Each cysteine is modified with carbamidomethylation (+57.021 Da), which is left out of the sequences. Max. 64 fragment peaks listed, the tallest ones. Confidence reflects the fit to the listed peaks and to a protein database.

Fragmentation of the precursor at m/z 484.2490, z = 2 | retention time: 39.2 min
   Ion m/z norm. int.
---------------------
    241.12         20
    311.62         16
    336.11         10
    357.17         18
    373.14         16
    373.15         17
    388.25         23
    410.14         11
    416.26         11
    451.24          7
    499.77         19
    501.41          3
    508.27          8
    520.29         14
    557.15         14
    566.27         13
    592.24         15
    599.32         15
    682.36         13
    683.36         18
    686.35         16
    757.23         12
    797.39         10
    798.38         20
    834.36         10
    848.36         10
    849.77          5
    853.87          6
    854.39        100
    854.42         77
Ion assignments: y4 388.25 | y6 +YM 682.36 | y7 +D 797.39 | y8 +G 854.42 | internal-DYM 410.14
Proposed peptides:
- IGDYMLAGK	99%
Error: -1.0 ppm
Share of listed intensity explained: 24%
Backbone bonds with an ion: 4 of 8
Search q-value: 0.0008
Protein: Translation initiation factor IF-2 (infB, A5FJF9)
Taxon: Flavobacterium johnsoniae
Measured neutral mass: 966.483 Da

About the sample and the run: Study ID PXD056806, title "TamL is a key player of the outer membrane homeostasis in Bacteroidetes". The biological material was derived from Flavobacterium johnsoniae. Sample conditions: medium: CYE medium. The proteins had been digested by trypsin. The mass spectrometer was timsTOF Pro.